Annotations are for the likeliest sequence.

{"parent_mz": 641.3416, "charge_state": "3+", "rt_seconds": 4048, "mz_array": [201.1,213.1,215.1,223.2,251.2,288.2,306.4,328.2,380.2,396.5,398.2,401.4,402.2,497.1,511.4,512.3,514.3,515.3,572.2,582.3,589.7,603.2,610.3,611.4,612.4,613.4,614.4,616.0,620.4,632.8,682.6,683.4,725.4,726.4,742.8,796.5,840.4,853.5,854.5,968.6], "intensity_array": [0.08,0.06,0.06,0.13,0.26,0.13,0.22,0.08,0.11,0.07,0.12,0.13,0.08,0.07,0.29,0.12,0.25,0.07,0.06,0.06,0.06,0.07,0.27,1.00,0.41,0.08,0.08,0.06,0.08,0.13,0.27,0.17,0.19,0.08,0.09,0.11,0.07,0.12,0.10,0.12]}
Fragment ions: 288.2 = y2+; 401.4 = y3+; 201.1 = y3++; 514.3 = y4+; 611.4 = y5+; 306.4 = y5++; 682.6 = y6+; 796.5 = y7+; 853.5 = y8+; 968.6 = y9+; 251.2 = b2+; 398.2 = b3+; 511.4 = b4+; 610.3 = b5+; 725.4 = b6+; 380.2 = b3-H2O+; 223.2 = a2+; 512.3 = b4+ isotope; 515.3 = y4+ isotope; 612.4 = y5+ isotope; 726.4 = b6+ isotope
First choice: HLFLVDNDDGNAPLLIR - 99%
Formula: C86H136N24O26
Precursor mass error: -1.5 ppm
Explained intensity: 75%
Bonds covered: 13 of 16
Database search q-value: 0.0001
Observed mass: 1921.003 Da
Order not fixed by the main ion series: H1-L2, N7-D8, I16-R17

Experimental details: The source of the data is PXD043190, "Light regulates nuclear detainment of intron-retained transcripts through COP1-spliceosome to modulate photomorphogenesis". Origin (species): Arabidopsis thaliana. Sample conditions: genotype: DCS5 overexpression (YFP tag); treatment: immunoprecipitation bait DCS5 (YFP tag). Proteolysis was carried out with trypsin. The mass spectrometer used was Orbitrap Fusion, with HCD as the fragmentation method. The fragment scans are low resolution (about ±0.5 m/z).